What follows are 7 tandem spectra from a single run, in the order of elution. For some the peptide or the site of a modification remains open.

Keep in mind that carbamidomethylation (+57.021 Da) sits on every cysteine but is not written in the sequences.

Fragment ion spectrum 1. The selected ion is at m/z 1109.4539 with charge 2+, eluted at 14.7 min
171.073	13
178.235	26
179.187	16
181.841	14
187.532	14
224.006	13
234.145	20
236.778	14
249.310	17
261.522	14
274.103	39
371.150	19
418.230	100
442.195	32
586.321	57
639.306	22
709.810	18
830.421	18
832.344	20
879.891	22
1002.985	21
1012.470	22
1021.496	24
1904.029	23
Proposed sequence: SDAAPAASDS(ph)KPS(ph)SAEPAPSSK [15%]; SDAAPAASDS(ph)KPSS(ph)AEPAPSSK [15%]; SDAAPAASDSKPS(ph)S(ph)AEPAPSSK [10%]; SDAAPAAS(ph)DSKPS(ph)SAEPAPSSK [5%]
Too few site-determining ions to place the modification firmly.
Neutral mass: 2216.893 Da
Ions assigned (first sequence): 234.145 (y2); 418.230 (y4); 586.321 (y6); 274.103 (b3); 442.195 (b5)

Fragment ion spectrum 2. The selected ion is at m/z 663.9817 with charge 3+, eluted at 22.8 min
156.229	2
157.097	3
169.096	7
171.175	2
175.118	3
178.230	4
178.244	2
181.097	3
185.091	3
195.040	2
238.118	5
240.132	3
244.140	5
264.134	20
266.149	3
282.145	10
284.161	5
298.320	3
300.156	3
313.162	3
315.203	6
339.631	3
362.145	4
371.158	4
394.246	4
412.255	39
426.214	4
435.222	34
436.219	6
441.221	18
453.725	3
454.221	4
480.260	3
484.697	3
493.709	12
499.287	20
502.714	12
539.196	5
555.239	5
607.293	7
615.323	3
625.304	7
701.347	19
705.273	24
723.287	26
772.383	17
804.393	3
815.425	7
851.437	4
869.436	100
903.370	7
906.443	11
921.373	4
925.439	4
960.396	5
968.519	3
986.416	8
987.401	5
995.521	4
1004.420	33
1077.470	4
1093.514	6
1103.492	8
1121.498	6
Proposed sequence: RSS(ph)QPSPTTVPASDSPPAK [85%]; RS(ph)SQPSPTTVPASDSPPAK [15%]
Too few site-determining ions to place the modification firmly.
Monoisotopic mass: 1988.9204 Da
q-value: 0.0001
From protein: MAP7 domain-containing protein 1 (Map7d1, A2AJI0)
Neutral mass: 1988.923 Da
Ions assigned (first sequence): 315.203 (y3); 412.255 (y4); 499.287 (y5); 701.347 (y7); 772.383 (y8); 869.436 (y9); 435.222 (y9++); 244.140 (b2); 539.196 (b4); 723.287 (b6); 362.145 (b6++); 1121.498 (b10); 394.246 (y4-H2O); 426.214 (y9-H2O++); 313.162 (b3-H3PO4); 441.221 (b4-H3PO4); 625.304 (b6-H3PO4); 705.273 (b6-H2O); 903.370 (b8-H2O); 1004.420 (b9-H2O); 502.714 (b9-H2O++); 1103.492 (b10-H2O); 157.097 (PS-CO internal); 169.096 (PA internal); 185.091 (PS internal); 264.134 (PSP-H2O internal); 266.149 (PPA internal); 282.145 (PSP internal); 300.156 (PTT internal); 371.158 (PASD internal); 555.239 (PASDSP internal)

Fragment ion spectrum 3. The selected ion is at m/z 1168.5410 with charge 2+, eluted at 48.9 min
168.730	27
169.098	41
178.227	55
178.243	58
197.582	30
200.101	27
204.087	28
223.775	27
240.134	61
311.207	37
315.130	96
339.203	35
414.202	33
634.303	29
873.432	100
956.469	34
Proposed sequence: QADVPAAVTDAAATT(ph)PAAEDAATK [85%]
Monoisotopic mass: 2335.0581 Da
From protein: Neuromodulin (Gap43, P06837)
Neutral mass: 2335.067 Da
Ions assigned: 634.303 (y6); 873.432 (y9); 200.101 (b2); 315.130 (b3); 414.202 (b4); 956.469 (y10-H3PO4); 169.098 (PA internal); 240.134 (PAA internal); 339.203 (VPAA internal)

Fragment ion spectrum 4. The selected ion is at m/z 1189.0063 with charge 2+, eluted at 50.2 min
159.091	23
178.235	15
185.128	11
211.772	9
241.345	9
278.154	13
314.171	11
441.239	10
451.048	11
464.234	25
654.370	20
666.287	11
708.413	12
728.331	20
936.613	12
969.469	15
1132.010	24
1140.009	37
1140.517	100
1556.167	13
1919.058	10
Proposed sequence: IAELEEERS(ph)QGSTSNSDWMK [25%]; IAELEEERSQGS(ph)TSNSDWMK [25%]; IAELEEERSQGSTS(ph)NSDWMK [20%]; IAELEEERSQGST(ph)SNSDWMK [15%]
Too few site-determining ions to place the modification firmly.
From protein: Microtubule-associated protein 1B (Map1b, P14873)
Neutral mass: 2375.998 Da
Ions assigned (first sequence): 278.154 (y2); 464.234 (y3); 666.287 (y5); 185.128 (b2); 314.171 (b3); 1140.009 (prec-H3PO4++); 159.091 (imm(W))

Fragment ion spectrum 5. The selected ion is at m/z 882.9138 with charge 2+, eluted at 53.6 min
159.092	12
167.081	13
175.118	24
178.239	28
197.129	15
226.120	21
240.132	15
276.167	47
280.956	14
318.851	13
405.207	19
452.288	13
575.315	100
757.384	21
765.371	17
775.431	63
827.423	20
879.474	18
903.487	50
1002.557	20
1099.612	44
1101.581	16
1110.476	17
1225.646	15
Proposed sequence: (pyro)-QSVGSGS(ph)PVQTVGLETR [90%]; (pyro)-QSVGS(ph)GSPVQTVGLETR [5%]
Too few site-determining ions to place the modification firmly.
Monoisotopic mass: 1763.8091 Da
From protein: Adenomatous polyposis coli protein (Apc, Q61315)
Neutral mass: 1763.813 Da
Ions assigned (first sequence): 175.118 (y1); 276.167 (y2); 405.207 (y3); 575.315 (y5); 775.431 (y7); 903.487 (y8); 1002.557 (y9); 1099.612 (y10); 1225.646 (y12-H3PO4); 197.129 (PV internal)

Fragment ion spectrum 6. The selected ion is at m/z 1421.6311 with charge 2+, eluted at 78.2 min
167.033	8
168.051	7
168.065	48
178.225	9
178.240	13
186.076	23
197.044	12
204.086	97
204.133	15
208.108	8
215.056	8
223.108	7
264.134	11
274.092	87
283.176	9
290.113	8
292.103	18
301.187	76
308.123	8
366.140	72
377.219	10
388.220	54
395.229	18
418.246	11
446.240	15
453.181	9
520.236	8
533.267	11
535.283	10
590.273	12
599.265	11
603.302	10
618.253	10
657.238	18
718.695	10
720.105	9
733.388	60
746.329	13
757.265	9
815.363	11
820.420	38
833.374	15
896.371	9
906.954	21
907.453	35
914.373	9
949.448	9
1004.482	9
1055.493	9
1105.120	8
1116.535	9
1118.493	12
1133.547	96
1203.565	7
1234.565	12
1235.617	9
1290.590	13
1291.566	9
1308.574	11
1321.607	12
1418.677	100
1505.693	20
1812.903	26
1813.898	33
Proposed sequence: GYSYFTGSS(ph)PPLSPSTPSESPTFSPGK [65%]; GYSYFTGS(ph)SPPLSPSTPSESPTFSPGK [20%]; GYSYFT(ph)GSSPPLSPSTPSESPTFSPGK [10%]
Too few site-determining ions to place the modification firmly.
From protein: Protein bassoon (Bsn, O88737)
Neutral mass: 2841.248 Da
Ions assigned (first sequence): 204.133 (y2); 301.187 (y3); 388.220 (y4); 535.283 (y5); 733.388 (y7); 820.420 (y8); 949.448 (y9); 1133.547 (y11); 1321.607 (y13); 1418.677 (y14); 1505.693 (y15); 1812.903 (y18); 906.954 (y18++); 308.123 (b3); 618.253 (b5); 283.176 (y3-H2O); 1116.535 (y11-NH3); 290.113 (b3-H2O); 453.181 (b4-H2O); 395.229 (PPLS internal); 599.265 (PSTPSE internal); 907.453 (y18++ iso1); 1813.898 (y18 iso1)

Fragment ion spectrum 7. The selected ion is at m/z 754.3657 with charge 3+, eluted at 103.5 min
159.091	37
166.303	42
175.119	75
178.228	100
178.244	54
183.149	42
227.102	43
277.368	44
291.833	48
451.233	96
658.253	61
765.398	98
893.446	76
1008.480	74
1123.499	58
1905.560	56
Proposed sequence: KTS(ph)LVIVESTDDQSQVFER [45%]; KT(ph)SLVIVESTDDQSQVFER [30%]; KTSLVIVES(ph)TDDQSQVFER [10%]
Too few site-determining ions to place the modification firmly.
From protein: Ankyrin-2 (Ank2, Q8C8R3)
Neutral mass: 2260.075 Da
Ions assigned (first sequence): 175.119 (y1); 451.233 (y3); 765.398 (y6); 893.446 (y7); 1008.480 (y8); 1123.499 (y9)

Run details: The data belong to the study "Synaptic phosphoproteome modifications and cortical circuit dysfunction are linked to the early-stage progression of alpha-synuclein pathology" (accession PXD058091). The sample was obtained from Mus musculus. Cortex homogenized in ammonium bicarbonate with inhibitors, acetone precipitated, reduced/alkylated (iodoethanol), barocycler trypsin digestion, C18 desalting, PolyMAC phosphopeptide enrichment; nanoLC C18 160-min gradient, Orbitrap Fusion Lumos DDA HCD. Experimental condition: strain: C57; material: sensorimotor cortex homogenate; treatment: alpha-synuclein preformed fibrils; time: 3 months post-injection; extract: phosphopeptide enrichment (PolyMAC). Peptides were produced with trypsin as the protease. The instrument in this experiment was Orbitrap Fusion Lumos; ions were fragmented by HCD.